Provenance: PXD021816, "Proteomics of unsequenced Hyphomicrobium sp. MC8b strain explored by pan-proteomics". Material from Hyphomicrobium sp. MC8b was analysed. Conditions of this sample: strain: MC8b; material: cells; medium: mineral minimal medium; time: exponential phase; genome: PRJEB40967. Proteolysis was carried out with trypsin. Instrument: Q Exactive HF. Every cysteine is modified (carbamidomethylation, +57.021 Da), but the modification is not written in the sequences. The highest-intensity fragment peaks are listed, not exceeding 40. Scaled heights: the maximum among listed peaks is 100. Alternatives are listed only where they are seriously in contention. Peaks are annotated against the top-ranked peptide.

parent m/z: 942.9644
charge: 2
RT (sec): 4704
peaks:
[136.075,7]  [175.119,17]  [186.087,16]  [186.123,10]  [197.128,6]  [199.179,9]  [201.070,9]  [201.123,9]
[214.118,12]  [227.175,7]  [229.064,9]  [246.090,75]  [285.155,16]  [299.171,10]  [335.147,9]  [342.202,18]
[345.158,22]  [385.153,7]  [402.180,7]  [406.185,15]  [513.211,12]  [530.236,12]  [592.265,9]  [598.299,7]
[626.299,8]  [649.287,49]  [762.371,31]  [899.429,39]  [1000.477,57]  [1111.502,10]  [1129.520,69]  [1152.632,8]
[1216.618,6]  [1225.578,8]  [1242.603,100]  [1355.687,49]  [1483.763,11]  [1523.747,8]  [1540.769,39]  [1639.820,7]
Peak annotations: 175.119 y1, 186.087 int(GQ), 186.123 int(NV-CO), 199.179 int(IL-CO), 214.118 int(NV), 227.175 int(IL), 229.064 b2-NH3, 246.090 b2, 285.155 int(VGQ), 299.171 int(GQI), 335.147 y2, 345.158 b3, 385.153 b4-NH3, 402.180 b4, 406.185 y3, 513.211 b5-NH3, 530.236 b5, 592.265 y4, 626.299 b6-NH3, 649.287 y5, 762.371 y6, 899.429 y7, 1000.477 y8, 1111.502 y9-H2O, 1129.520 y9, 1225.578 y10-NH3, 1242.603 y10, 1355.687 y11, 1523.747 y13-NH3, 1540.769 y13, 1639.820 y14
Candidate sequences:
  MNVGQILETHLGWACR - secure
Mods: only the fixed ones; Molecular formula: C81H129N25O23S2; Explained intensity: 90%; Bond coverage: 14 of 15; Order taken from the database: M1-N2